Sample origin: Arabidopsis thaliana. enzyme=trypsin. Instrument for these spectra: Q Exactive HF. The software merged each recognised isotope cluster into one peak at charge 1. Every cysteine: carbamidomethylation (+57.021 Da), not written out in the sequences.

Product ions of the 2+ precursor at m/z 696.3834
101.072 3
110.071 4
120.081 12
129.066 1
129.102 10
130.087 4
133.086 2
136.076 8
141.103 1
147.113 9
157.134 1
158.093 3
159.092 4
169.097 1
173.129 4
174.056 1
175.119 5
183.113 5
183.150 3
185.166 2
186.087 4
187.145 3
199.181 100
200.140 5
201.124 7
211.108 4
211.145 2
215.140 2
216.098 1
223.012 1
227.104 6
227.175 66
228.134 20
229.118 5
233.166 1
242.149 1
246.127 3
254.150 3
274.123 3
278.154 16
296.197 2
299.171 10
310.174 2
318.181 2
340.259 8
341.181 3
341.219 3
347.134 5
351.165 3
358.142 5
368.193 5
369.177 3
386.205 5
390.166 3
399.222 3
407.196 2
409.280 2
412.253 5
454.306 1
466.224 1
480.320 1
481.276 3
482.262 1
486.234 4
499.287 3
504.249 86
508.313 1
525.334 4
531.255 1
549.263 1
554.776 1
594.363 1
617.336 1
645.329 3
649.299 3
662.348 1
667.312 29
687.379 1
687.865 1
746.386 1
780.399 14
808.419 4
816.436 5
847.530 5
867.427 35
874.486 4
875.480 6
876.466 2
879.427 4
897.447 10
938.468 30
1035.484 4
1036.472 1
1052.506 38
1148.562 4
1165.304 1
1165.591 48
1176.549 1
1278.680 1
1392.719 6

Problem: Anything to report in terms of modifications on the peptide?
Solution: None to report.

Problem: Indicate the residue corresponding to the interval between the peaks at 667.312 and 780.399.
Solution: The gap amounts to 113.087; the matching residue is leucine or isoleucine (L/I) at residue mass 113.084.

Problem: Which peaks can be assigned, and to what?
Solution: {"147.113": "y1", "278.154": "y2", "407.196": "y3", "504.249": "y4", "667.312": "y5", "780.399": "y6", "867.427": "y7", "938.468": "y8", "1052.506": "y9", "1165.591": "y10", "1278.680": "y11", "227.175": "b2", "340.259": "b3", "454.306": "b4", "525.334": "b5", "129.102": "y1-H2O", "130.087": "y1-NH3", "390.166": "y3-NH3", "486.234": "y4-H2O", "649.299": "y5-H2O", "1035.484": "y9-NH3", "1148.562": "y10-NH3", "508.313": "b5-NH3", "594.363": "b6-H2O", "199.181": "a2", "687.379": "prec-H2O^2", "687.865": "prec-NH3^2", "158.093": "int NA-CO", "173.129": "int SL-CO", "183.113": "int SL-H2O", "186.087": "int NA", "200.140": "int LN-CO", "201.124": "int SL", "227.104": "int PE", "228.134": "int LN", "299.171": "int LNA", "341.219": "int ILN", "358.142": "int PEM", "386.205": "int LNAS", "412.253": "int ILNA", "136.076": "imm Y"}

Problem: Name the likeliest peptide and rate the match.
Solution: LILNASLYPEMK (very high, 99%)